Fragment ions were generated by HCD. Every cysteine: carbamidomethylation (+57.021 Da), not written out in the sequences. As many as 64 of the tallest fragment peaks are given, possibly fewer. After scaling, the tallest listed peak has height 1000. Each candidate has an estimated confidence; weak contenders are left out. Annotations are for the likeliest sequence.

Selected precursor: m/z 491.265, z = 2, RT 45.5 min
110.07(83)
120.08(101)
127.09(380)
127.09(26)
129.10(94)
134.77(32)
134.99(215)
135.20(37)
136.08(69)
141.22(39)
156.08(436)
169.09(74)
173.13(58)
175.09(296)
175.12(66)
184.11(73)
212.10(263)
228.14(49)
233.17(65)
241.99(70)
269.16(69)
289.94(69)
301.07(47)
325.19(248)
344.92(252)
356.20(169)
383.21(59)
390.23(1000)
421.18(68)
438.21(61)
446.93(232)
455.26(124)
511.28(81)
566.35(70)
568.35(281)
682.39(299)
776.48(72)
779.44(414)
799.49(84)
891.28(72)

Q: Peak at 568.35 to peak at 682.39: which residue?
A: For a gap of 114.04, the match is asparagine (N), with residue mass 114.04.

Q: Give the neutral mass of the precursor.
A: 980.515 Da, found by subtracting 1.00728 from the m/z and multiplying the difference by 2.

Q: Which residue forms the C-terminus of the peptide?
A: H = histidine.

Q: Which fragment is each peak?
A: [(156.08, "y1+"), (269.16, "y2+"), (356.20, "y3+"), (455.26, "y4+"), (228.14, "y4++"), (568.35, "y5+"), (682.39, "y6+"), (779.44, "y7+"), (390.23, "y7++"), (175.09, "a2+"), (184.11, "int(PN-CO)"), (212.10, "int(PN)"), (325.19, "int(PNL)"), (110.07, "imm H")]

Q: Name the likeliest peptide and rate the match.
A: AMPNLVSLH, high

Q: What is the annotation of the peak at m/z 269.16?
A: You are looking at y2+ at m/z 269.16, which corresponds to the last 2 residues (LH), charge 1+.

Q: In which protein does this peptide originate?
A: Chondroadherin (CHAD, O15335), residues 73 to 81.

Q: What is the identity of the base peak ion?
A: m/z 390.23 = y7++; the last 7 residues (PNLVSLH), charge 2+.